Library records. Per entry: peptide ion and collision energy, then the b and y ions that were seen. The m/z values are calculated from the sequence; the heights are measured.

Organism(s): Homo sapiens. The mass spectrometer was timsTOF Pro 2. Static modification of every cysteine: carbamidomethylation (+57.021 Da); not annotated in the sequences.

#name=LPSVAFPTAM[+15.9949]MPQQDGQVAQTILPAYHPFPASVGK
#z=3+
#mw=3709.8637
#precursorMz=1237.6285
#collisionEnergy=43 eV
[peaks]
397.245=40 b4
558.325=20 y6
615.350=34 b6
635.833=100 y12²⁺
939.505=45 y9
1270.658=41 y12
1622.302=23 y30²⁺

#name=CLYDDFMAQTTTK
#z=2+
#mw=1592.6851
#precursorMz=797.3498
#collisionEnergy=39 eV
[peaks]
248.160=86 y2
274.122=36 b2
437.185=66 b3
450.256=66 y4
552.212=37 b4
578.314=58 y5
649.352=41 y6
667.239=100 b5
780.392=42 y7
927.460=40 y8
1016.385=57 b8
1042.487=33 y9
1157.514=18 y10
1320.578=60 y11

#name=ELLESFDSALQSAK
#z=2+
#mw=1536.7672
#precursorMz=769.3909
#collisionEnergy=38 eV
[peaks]
243.134=64 b2
356.218=59 b3
485.261=61 b4
546.325=65 y5
572.293=42 b5
617.362=100 y6
704.394=51 y7
719.361=91 b6
819.421=69 y8
966.489=56 y9
992.457=58 b9
1053.521=43 y10
1182.564=46 y11
1295.648=48 y12

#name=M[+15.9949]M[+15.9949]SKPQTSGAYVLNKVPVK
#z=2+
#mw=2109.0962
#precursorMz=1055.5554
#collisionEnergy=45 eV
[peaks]
343.234=100 y3
382.110=63 b3
442.302=70 y4
510.205=92 b4
570.397=51 y5

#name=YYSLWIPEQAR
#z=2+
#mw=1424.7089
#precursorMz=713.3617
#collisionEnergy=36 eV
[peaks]
327.134=5 b2
374.215=25 y3
414.166=17 b3
527.250=28 b4
600.310=100 y5
713.329=16 b5
713.394=48 y6
826.413=4 b6
899.473=34 y7
1012.557=15 y8
1099.589=28 y9

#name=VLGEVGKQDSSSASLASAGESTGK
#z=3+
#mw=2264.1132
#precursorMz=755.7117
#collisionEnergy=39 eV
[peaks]
305.182=100 y3
392.214=39 y4
399.224=74 b4
498.292=38 b5
521.257=47 y5
578.278=61 y6
649.315=66 y7
673.333=50 b14²⁺
736.347=68 y8
765.394=57 b16²⁺
807.384=64 y9
811.467=35 b8
920.468=23 y10
926.494=33 b9
933.956=48 y20²⁺
1007.500=46 y11
1013.526=62 b10
1083.530=60 y23²⁺
1100.558=44 b11
1165.570=36 y13